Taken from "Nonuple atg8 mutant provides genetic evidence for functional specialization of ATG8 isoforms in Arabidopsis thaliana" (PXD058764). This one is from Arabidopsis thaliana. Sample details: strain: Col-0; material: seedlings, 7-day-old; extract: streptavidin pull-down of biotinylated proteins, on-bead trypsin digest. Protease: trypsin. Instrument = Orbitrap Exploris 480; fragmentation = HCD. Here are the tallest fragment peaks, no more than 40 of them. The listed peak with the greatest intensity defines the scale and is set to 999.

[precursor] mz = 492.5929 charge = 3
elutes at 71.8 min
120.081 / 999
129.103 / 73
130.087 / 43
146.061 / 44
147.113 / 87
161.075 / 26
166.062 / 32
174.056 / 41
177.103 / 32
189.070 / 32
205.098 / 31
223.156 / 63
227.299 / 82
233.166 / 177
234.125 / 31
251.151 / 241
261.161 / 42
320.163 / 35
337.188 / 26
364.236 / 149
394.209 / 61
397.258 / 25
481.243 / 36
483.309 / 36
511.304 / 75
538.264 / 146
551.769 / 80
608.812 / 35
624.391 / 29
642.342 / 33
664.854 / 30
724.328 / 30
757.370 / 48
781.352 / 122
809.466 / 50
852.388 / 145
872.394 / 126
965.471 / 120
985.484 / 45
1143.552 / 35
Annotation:
- 147.113: y1+
- 337.188: y2+
- 394.209: y3+
- 481.243: y4+
- 538.264: y5+
- 724.328: y7+
- 781.352: y8+
- 852.388: y9+
- 965.471: y10+
- 551.769: y11++
- 664.854: y13++
- 261.161: b2+
- 511.304: b4+
- 624.391: b5+
- 809.466: b8+
- 129.103: y1-H2O+
- 130.087: y1-NH3+
- 320.163: y2-NH3+
- 233.166: a2+
- 483.309: a4+
- 223.156: LH-CO internal
- 251.151: LH internal
- 364.236: LLH internal
- 120.081: imm. F
Best candidate: FLLHLAGGEGSGW[+3.9949]K, strong
PTMs: oxidation to kynurenine on W13; Monoisotopic mass: 1474.7569 Da; Error: +0.0 ppm; Bonds covered: 13 of 13; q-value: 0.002; Observed mass: 1474.757 Da; Residues whose order the peaks leave open: none